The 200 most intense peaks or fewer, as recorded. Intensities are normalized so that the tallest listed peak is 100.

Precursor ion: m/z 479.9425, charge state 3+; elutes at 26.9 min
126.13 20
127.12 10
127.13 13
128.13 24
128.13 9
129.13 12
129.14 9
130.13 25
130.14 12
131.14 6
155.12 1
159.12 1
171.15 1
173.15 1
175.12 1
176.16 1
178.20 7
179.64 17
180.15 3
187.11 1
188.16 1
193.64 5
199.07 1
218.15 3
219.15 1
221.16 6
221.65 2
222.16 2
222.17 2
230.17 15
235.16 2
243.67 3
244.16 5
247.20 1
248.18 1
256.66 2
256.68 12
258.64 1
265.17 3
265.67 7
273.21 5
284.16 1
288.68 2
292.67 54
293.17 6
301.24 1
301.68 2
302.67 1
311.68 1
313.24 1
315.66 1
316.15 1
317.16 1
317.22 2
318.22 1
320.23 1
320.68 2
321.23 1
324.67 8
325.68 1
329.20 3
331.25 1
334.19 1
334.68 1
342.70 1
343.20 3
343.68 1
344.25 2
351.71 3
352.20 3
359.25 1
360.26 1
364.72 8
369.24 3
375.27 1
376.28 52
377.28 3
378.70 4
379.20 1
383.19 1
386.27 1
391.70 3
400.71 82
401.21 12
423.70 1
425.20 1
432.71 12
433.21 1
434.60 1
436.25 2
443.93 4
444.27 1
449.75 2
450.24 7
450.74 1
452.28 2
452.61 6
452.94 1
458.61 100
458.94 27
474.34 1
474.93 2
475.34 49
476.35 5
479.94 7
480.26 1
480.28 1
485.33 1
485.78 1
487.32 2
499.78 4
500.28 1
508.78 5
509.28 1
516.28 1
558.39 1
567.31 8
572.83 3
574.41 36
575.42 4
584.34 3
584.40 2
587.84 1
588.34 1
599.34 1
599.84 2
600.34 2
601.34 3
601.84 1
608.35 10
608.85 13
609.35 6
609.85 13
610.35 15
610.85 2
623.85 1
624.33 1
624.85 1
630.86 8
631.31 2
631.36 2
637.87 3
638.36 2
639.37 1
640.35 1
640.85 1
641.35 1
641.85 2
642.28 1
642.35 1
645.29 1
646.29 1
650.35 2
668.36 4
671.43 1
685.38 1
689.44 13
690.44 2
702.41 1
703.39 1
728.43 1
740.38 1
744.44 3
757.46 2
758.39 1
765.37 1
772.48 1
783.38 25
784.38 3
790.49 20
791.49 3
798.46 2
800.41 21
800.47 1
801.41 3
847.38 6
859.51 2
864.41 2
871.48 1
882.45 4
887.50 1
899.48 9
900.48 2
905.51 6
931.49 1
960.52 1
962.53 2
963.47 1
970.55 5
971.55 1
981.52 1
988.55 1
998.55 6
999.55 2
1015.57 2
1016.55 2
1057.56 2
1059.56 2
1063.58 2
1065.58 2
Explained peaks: y(1) +K[+229.1629] (376.28); y(2) +V (475.34); y(3) +V (574.41); y(4) +D (689.44); y(5) +T (790.49); y(6) +D (905.51); b(1) +[+229.1629]-R (386.27); b(1) 2+ (193.64); b(3) 2+ +M[+15.9949]D (324.67); b(5) +TD (864.41); b(5) 2+ (432.71); b(6) +V (963.47); y(1)-NH3 (359.25); y(4)-H2O (671.43); y(5)-H2O (772.48); y(6)-H2O (887.50); y(7)-CH4SO (988.55); b(2)-NH3 (516.28); b(2)-NH3 2+ (258.64); b(3)-CH4SO (584.34); b(3)-NH3 (631.31); b(3)-H2O 2+ (315.66); b(4)-CH4SO (685.38); b(5)-CH4SO (800.41); b(5)-NH3 (847.38); b(5)-H2O 2+ (423.70); b(6)-CH4SO (899.48); b(7)-CH4SO (998.55); precursor-CH4SO 3+ (458.61); precursor 3+ (479.94); int(TDV) (316.15); whole tag (230.17); reporter (126.13); reporter (127.12); reporter (127.13); reporter (128.13); reporter (128.13); reporter (129.13); reporter (129.14); reporter (130.13); reporter (130.14); reporter (131.14); y(1) isotope (377.28); b(5) 2+ isotope (433.21); precursor-CH4SO 3+ isotope (458.94); y(2) isotope (476.35); precursor 3+ isotope (480.28); y(3) isotope (575.42); y(4) isotope (690.44); y(5) isotope (791.49); b(5)-CH4SO isotope (801.41); b(6)-CH4SO isotope (900.48); b(7)-CH4SO isotope (999.55)
Candidate: [+229.1629]-RM[+15.9949]DTDVVK[+229.1629] (confidence 0.99)
Matched intensity: 52%; Backbone bonds with an ion: 7 of 7; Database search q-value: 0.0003; Organism: Mus musculus; Measured neutral mass: 1436.806 Da

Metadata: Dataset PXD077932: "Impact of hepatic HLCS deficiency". The sample comes from Mus musculus. Recorded for this sample: run type: fraction series; material: liver; genotype: Hlcs floxed; time: 24 h fasted; tmt mix: eGFP-injected control and iCre-injected Hlcs liver knockout; fraction: 18. The protein sample was treated with trypsin for digestion. Mass spectrometer: Orbitrap Fusion Lumos. Fragmentation method: HCD.